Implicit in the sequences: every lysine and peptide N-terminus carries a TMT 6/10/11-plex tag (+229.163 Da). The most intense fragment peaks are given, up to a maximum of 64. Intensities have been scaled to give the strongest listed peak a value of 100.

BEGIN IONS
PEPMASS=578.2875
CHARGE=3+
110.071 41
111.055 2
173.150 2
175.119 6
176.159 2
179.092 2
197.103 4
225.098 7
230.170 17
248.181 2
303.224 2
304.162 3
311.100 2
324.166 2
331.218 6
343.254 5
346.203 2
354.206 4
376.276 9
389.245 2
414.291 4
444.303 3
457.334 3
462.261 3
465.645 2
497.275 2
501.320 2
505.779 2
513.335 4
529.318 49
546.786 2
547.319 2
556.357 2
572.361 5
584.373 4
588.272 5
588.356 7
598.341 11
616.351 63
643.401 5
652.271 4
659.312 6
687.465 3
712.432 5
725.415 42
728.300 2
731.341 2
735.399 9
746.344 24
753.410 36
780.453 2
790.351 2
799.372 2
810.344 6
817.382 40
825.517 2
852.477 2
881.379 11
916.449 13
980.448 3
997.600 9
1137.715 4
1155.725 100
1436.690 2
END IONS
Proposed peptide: LADSHVASASNM[Oxidation]ER - 0.99
Modified residues: oxidation on M12
Chemical formula: C67[13C]4H118N21[15N]O26S
Share of listed intensity explained: 68%
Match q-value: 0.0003
Neutral mass: 1731.841 Da
Order not fixed by the main ion series: S10-M12
Explained peaks: 110.071 H immonium, 175.119 y1, 197.103 int SH-CO, 225.098 int SH, 230.170 whole tag, 304.162 y2, 324.166 int SHV, 343.254 b1, 414.291 b2, 462.261 b7²⁺, 501.320 a3, 505.779 b8²⁺, 529.318 b3, 588.272 y5-CH4SO, 588.356 a4, 598.341 b4-H2O, 616.351 b4, 652.271 y5, 659.312 y6-CH4SO, 725.415 a5, 735.399 b5-H2O, 746.344 y7-CH4SO, 753.410 b5, 810.344 y7, 817.382 y8-CH4SO, 852.477 b6, 881.379 y8, 916.449 y9-CH4SO, 980.448 y9

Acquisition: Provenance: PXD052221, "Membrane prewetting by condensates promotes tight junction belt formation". Sample species: Canis lupus familiaris. Sample details: strain: MDCK-II. The protease used was trypsin. Acquisition was done on Orbitrap Fusion Lumos.